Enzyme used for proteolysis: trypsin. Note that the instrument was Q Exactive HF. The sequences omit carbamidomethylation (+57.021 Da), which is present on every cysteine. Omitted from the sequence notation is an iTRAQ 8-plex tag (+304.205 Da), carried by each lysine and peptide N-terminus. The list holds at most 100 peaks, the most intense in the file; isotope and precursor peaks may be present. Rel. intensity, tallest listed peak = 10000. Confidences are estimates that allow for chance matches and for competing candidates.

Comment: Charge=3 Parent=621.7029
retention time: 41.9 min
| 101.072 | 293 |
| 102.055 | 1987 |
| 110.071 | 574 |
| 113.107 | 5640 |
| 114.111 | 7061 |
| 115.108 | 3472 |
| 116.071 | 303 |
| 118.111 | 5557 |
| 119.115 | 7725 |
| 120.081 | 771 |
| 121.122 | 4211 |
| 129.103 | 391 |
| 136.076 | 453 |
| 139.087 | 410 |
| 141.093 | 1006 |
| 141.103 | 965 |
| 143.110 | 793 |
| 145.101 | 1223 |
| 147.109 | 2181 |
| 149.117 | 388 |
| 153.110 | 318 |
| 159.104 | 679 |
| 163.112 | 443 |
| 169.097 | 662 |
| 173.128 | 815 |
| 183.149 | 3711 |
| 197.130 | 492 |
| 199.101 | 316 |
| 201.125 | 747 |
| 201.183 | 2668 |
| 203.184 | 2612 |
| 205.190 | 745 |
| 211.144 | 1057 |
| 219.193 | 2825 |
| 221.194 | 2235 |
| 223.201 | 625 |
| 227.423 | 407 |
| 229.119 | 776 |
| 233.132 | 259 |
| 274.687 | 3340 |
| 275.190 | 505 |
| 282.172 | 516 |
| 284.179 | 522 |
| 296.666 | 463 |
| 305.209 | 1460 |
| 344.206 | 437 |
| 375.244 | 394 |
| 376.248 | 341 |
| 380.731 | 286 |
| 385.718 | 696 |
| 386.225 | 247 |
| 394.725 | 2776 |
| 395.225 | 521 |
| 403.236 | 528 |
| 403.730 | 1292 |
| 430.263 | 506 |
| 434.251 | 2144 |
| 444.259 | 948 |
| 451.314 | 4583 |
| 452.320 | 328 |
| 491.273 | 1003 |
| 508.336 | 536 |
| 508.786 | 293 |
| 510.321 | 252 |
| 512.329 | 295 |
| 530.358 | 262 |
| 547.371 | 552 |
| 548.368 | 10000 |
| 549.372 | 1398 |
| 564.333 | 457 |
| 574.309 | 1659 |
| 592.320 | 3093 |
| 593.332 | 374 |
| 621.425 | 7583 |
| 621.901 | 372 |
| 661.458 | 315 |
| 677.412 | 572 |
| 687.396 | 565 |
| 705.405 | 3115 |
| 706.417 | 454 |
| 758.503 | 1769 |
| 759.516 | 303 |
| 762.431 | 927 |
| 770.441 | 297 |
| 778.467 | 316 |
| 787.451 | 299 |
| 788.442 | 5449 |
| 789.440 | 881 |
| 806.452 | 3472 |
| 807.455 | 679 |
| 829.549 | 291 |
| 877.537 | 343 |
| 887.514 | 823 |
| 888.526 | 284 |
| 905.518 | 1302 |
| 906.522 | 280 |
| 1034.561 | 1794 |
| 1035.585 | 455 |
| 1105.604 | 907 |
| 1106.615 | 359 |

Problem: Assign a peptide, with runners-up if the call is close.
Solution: EGTLTVEAPLPK
How sure: 99%

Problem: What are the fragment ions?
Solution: 451.314: y1; 548.368: y2; 274.687: y2++; 758.503: y4; 434.251: b1; 491.273: b2; 592.320: b3; 705.405: b4; 806.452: b5; 905.518: b6; 1034.561: b7; 1105.604: b8; 530.358: y2-H2O; 706.417: y11-H2O++; 574.309: b3-H2O; 687.396: b4-H2O; 788.442: b5-H2O; 887.514: b6-H2O; 677.412: a4; 169.097: int(AP); 183.149: int(PL-CO); 211.144: int(PL); 229.119: int(VE); 102.055: imm. E; 305.209: cleaved tag; 113.107: reporter; 114.111: reporter; 115.108: reporter; 118.111: reporter; 119.115: reporter; 121.122: reporter; 275.190: y2++ isotope; 452.320: y1 isotope; 549.372: y2 isotope; 789.440: b5-H2O isotope; 807.455: b5 isotope; 906.522: b6 isotope; 1106.615: b8 isotope

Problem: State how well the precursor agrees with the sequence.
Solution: Calculated m/z: 621.7064; error: -5.7 ppm.

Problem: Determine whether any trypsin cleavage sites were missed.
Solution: No.